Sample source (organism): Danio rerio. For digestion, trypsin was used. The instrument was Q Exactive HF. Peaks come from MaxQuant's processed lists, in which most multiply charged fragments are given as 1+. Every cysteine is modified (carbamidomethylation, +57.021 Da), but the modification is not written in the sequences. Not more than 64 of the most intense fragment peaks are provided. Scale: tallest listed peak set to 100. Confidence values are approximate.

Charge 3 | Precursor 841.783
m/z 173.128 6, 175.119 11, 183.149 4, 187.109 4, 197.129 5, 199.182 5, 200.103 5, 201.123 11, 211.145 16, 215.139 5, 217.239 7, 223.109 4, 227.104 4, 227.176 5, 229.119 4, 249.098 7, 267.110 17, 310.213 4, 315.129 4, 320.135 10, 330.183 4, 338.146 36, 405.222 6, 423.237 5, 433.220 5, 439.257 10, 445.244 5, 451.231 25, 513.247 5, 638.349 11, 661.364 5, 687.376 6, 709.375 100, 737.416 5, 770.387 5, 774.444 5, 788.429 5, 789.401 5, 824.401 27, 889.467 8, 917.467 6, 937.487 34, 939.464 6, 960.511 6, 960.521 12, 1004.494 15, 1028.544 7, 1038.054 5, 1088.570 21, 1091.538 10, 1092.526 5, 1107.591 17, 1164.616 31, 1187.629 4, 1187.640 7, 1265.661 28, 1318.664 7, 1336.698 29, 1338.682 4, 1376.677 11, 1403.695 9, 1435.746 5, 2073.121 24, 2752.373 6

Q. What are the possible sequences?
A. EHAIPLLDAQVATGGIIDPVNSHR, 99%

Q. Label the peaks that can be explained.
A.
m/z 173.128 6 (none), 175.119 11 (y1), 183.149 4 (internal-IP-CO), 187.109 4 (none), 197.129 5 (internal-PV), 199.182 5 (internal-LL-CO), 200.103 5 (internal-AQ), 201.123 11 (internal-LD-CO), 211.145 16 (internal-IP), 215.139 5 (none), 217.239 7 (none), 223.109 4 (none), 227.104 4 (none), 227.176 5 (internal-LL), 229.119 4 (internal-LD), 249.098 7 (b2-H2O), 267.110 17 (b2), 310.213 4 (none), 315.129 4 (internal-DAQ), 320.135 10 (b3-H2O), 330.183 4 (none), 338.146 36 (b3), 405.222 6 (none), 423.237 5 (a4), 433.220 5 (b4-H2O), 439.257 10 (internal-PLLD), 445.244 5 (b8²⁺), 451.231 25 (b4), 513.247 5 (y4), 638.349 11 (internal-PLLDAQ), 661.364 5 (b6), 687.376 6 (none), 709.375 100 (y6), 737.416 5 (none), 770.387 5 (none), 774.444 5 (b7), 788.429 5 (none), 789.401 5 (none), 824.401 27 (y7), 889.467 8 (b8), 917.467 6 (none), 937.487 34 (y8), 939.464 6 (none), 960.511 6 (b9), 960.521 12 (none), 1004.494 15 (none), 1028.544 7 (y20-NH3²⁺), 1038.054 5 (none), 1088.570 21 (b10), 1091.538 10 (none), 1092.526 5 (none), 1107.591 17 (y10), 1164.616 31 (y11), 1187.629 4 (none), 1187.640 7 (b11), 1265.661 28 (y12), 1318.664 7 (none), 1336.698 29 (y13), 1338.682 4 (none), 1376.677 11 (none), 1403.695 9 (none), 1435.746 5 (y14), 2073.121 24 (y20), 2752.373 6 (none)